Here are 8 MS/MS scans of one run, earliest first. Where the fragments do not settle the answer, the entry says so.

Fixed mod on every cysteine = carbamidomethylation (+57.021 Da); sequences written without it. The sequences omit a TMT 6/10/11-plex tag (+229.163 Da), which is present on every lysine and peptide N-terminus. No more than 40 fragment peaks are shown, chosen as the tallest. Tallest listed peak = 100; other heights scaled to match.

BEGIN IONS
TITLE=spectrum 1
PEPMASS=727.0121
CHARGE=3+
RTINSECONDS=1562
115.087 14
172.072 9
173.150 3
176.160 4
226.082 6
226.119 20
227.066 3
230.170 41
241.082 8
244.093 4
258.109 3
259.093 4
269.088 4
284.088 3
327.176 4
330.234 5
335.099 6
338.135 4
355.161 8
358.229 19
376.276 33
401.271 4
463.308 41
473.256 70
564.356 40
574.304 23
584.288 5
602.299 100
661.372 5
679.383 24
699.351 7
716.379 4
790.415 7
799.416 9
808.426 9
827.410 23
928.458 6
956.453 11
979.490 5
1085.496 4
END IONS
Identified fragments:
ion	m/z
internal NG	172.072
internal EN-H2O	226.082
internal PQ	226.119
tag ion	230.170
internal EE-H2O	241.082
internal EN	244.093
internal QE	258.109
internal EE	259.093
a1	330.234
internal EPQ	355.161
b1	358.229
y1	376.276
y2	463.308
b2	473.256
y3	564.356
a3	574.304
b3-H2O	584.288
b3	602.299
y4-H2O	661.372
y4	679.383
b4	699.351
y5-H2O	790.415
a5	799.416
y5	808.426
b5	827.410
a6	928.458
b6	956.453
y7	979.490
b7	1085.496
Candidate: QDEPQEENGNEDTSK isolated at M+1 (probable)
Cleavages seen: 13 of 14
Protein match: THUMP domain-containing protein (PF3D7_1249100, Q8I4U3)
Residues the ladder does not order: G9-N10

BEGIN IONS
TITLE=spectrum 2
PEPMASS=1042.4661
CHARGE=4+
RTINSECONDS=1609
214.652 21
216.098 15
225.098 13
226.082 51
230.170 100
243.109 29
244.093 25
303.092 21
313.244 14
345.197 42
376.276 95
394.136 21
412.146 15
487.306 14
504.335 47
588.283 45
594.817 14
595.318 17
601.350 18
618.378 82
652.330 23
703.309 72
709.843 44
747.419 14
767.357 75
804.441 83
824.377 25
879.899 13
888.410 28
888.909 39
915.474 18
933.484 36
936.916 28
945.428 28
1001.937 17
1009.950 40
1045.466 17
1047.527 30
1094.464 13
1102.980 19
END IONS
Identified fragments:
ion	m/z
internal QD-CO	216.098
tag ion	230.170
internal NQ	243.109
internal QD	244.093
b1	345.197
y1	376.276
y2-NH3	487.306
y2	504.335
b3	588.283
b6++	594.817
b6++ iso1	595.318
y3-NH3	601.350
y3	618.378
b7++	652.330
b4	703.309
b8++	709.843
y4	747.419
b9++	767.357
y5	804.441
b10++	824.377
b11-NH3++	879.899
b11++	888.410
b11++ iso1	888.909
y6-H2O	915.474
y6	933.484
b12-NH3++	936.916
b12++	945.428
b13++	1009.950
b14++	1045.466
y7	1047.527
b15-NH3++	1094.464
b15++	1102.980
Candidate: DQDDQKDDDNQNEADNQNEADNQNEGENQK isolated at M+2 (probable)
Cleavages seen: 20 of 29
Protein match: Eukaryotic translation initiation factor 5B (PF3D7_0607000, C6KSR8)
Residues the ladder does not order: Q2-D3, Q5-K6, N16-Q23

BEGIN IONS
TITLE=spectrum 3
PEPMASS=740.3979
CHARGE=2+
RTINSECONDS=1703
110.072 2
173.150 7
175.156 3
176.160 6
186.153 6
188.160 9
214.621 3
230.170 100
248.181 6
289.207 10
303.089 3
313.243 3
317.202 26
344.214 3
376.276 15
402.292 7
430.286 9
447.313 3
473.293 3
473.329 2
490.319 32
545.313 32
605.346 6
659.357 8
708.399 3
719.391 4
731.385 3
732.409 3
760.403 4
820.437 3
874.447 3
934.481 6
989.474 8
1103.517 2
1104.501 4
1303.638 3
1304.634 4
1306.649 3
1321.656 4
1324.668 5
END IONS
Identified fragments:
ion	m/z
tag ion	230.170
a1	289.207
b1	317.202
y1	376.276
a2	402.292
b2	430.286
y2-NH3	473.293
y2	490.319
b3	545.313
y3	605.346
b4	659.357
y4	719.391
parent-NH3++	731.385
a5	732.409
b5	760.403
y5	820.437
b6	874.447
y6	934.481
b7	989.474
b8	1103.517
Candidate: SLDNTNDNK isolated at M+1 (secure)
Cleavages seen: 8 of 8
Protein match: WD repeat-containing protein, putative (PF3D7_1228800, Q8I5D0)
Residues the ladder does not order: none

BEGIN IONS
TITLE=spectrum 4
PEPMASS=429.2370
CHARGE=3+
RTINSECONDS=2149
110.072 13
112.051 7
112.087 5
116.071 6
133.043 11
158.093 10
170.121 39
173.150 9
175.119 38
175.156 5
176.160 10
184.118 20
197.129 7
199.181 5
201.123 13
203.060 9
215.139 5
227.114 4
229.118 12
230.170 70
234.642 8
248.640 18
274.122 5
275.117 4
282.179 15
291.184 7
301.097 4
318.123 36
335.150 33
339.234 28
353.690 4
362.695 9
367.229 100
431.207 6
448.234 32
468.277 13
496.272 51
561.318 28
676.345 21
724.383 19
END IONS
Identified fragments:
ion	m/z
imm(H)	110.072
imm(R-NH3)	112.087
imm(C(cam))	133.043
y1-NH3	158.093
y1	175.119
b1++	184.118
internal LD-CO	201.123
internal LD	229.118
tag ion	230.170
b2++	248.640
internal IC	274.122
y2-NH3	318.123
y2	335.150
a1	339.234
b4-H2O++	353.690
b4++	362.695
b1	367.229
y3-NH3	431.207
y3	448.234
a2	468.277
b2	496.272
y4	561.318
y5	676.345
b4	724.383
Candidate: HELDLICR isolated at M+1 (secure)
Cleavages seen: 7 of 7
Protein match: Serine/threonine-protein phosphatase (Q8MX29)
Residues the ladder does not order: none

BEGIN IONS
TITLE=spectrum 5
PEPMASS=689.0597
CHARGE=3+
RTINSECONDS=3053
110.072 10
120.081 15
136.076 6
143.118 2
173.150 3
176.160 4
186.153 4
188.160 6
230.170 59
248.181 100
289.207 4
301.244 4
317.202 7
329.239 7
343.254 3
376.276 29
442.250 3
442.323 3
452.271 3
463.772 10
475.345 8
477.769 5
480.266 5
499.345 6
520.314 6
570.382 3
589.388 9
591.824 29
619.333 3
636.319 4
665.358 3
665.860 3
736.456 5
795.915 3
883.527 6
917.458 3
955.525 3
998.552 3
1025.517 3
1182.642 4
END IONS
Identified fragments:
ion	m/z
imm(Y)	136.076
tag ion	230.170
b1	343.254
y1	376.276
y2	475.345
y6++	477.769
y8++	591.824
b7	998.552
y8	1182.642
Candidate: IPDTNLN[Deamidated]ISTQYVK (outside chance) / VLFFYFYGYIFK (outside chance) / IPDTNLNISTQ[Deamidated]YVK (outside chance)

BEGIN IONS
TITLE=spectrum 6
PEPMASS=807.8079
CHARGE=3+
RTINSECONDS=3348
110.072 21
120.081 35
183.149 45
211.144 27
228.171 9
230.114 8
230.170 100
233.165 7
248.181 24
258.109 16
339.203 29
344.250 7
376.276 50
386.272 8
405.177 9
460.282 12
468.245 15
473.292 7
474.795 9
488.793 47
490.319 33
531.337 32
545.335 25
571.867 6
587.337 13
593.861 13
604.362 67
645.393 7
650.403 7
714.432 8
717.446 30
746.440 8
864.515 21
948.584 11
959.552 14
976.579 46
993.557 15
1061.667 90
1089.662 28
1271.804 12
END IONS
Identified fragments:
ion	m/z
imm(F)	120.081
internal IP-CO	183.149
internal IP	211.144
internal QE-CO	230.114
tag ion	230.170
internal QE	258.109
internal PLQ	339.203
y1	376.276
b1	386.272
internal QEF	405.177
b6++	460.282
internal PLQE	468.245
y2-NH3	473.292
b7++	488.793
y2	490.319
b8++	545.335
y3-NH3	587.337
b9++	593.861
y3	604.362
b3-NH3	645.393
b10++	650.403
b11++	714.432
y4	717.446
b4-NH3	746.440
y5	864.515
a7	948.584
b7-NH3	959.552
b7	976.579
y6	993.557
a8	1061.667
b8	1089.662
Candidate: RYITVGGIPLQEFINNK isolated at M+1 (secure)
Cleavages seen: 12 of 16
Residues the ladder does not order: Y2-G6

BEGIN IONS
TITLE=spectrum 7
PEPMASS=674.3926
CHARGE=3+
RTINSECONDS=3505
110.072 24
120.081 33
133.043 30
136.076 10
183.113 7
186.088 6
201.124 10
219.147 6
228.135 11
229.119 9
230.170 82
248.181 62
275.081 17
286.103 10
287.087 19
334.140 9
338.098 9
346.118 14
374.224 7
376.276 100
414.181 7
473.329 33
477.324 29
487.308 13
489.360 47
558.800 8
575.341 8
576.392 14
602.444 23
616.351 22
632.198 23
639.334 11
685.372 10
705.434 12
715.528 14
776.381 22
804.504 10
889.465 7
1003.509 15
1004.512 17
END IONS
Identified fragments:
ion	m/z
imm(C(cam))	133.043
tag ion	230.170
b2	374.224
y1	376.276
y2	477.324
b3	487.308
y3	576.392
b4	616.351
y4	705.434
b5	776.381
y5	804.504
b6	889.465
b7	1003.509
b7 iso1	1004.512
Candidate: GSIECLNLVVEVTK isolated at M+2 (secure)
Cleavages seen: 11 of 13
Protein match: Phosphoglycerate kinase (PGK, P27362)
Residues the ladder does not order: G1-S2, L8-V9

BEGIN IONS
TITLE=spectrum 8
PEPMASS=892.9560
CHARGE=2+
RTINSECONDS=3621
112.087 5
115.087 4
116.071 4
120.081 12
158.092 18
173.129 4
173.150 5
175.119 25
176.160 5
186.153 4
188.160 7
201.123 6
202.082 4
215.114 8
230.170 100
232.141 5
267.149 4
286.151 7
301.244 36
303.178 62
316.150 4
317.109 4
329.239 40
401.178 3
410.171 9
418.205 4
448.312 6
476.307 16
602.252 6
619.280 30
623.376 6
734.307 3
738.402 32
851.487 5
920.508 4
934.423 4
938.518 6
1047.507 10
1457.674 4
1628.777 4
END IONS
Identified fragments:
ion	m/z
imm(R-NH3)	112.087
imm(F)	120.081
y1-NH3	158.092
internal IS-CO	173.129
y1	175.119
internal IS	201.123
internal NS	202.082
y2-NH3	215.114
tag ion	230.170
y2	232.141
y3-NH3	286.151
a1	301.244
y3	303.178
internal DIS	316.150
internal DNS	317.109
b1	329.239
y4-NH3	401.178
internal FFD	410.171
y4	418.205
a2	448.312
b2	476.307
y6-NH3	602.252
y6	619.280
b3	623.376
y7	734.307
b4	738.402
b5	851.487
b6-H2O	920.508
y9	934.423
b6	938.518
y10	1047.507
Candidate: VFFDISIDNSN[Deamidated]AGR (secure)
Cleavages seen: 12 of 13
Protein match: Peptidyl-prolyl cis-trans isomerase (Q25756)
Residues the ladder does not order: N9-S10

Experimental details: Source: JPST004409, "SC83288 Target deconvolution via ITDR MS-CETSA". Sample: Plasmodium falciparum. Target deconvolution of the antimalarial compound SC83288 in live Plasmodium falciparum using isothermal dose-response mass spectrometry cellular thermal shift assay (ITDR-MS-CETSA). Cells were treated with a 10-point drug concentration range plus DMSO, heated at one of four temperatures (37, 50, 55, 60 °C), and the dose series was multiplexed by TMT labelling and split into 20 high-pH fractions per temperature. Sample conditions: run type: fraction series; material: live cells; treatment: SC83288 dose series and vehicle (DMSO); thermal challenge temperature: 37 °C; TMT channels: 10-point SC83288 concentration range and DMSO; fraction: 8. Proteolysis was carried out with trypsin. MS2 spectra: HCD, acquired on Q Exactive.